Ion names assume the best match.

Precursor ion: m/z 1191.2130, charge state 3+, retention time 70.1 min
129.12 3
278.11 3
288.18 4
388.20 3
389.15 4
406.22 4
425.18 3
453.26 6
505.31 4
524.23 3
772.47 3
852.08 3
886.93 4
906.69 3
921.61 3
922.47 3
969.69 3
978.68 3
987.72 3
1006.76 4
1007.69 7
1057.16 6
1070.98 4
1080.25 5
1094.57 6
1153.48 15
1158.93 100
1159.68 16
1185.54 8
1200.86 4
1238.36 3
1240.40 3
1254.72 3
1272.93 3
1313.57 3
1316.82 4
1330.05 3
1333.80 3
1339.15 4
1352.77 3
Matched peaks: 406.22 (y3 +QMK), 505.31 (y4 +V), 1316.82 (y11), 453.26 (b4), 524.23 (b5 +A), 772.47 (b14++), 1313.57 (b24++), 129.12 (y1-H2O), 388.20 (y3-H2O), 389.15 (y3-NH3), 1339.15 (y24-H3PO4++), 288.18 (b3-H2O), 921.61 (b18-H3PO4++), 978.68 (b19-H3PO4++), 1158.93 (prec-H3PO4+++), 1185.54 (prec-H2O+++)
Candidates, best first: {"ASFFAASDENHRPLSAAS[+79.9663]NSDQLEEQALVQMK": "tentative, 55%", "ASFFAASDENHRPLSAASNS[+79.9663]DQLEEQALVQMK": "doubtful, 25%", "ASFFAASDENHRPLS[+79.9663]AASNSDQLEEQALVQMK": "doubtful, 5%"}
Source protein: Signal-induced proliferation-associated 1-like protein 1 (Sipa1l1, Q8C0T5); Residues: 1673-1704; Taxon: Mus musculus

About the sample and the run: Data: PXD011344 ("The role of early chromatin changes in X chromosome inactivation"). Species: Mus musculus. Experimental condition: strain: TX1072 female embryonic stem cell line or derived clone; material: embryonic stem cell nuclear extract; extract: anti-FLAG immunoprecipitation, on-bead digest. The digest was prepared with trypsin. Fragmentation by HCD; spectra measured on Orbitrap Fusion. The fragment scans are low resolution (about ±0.5 m/z).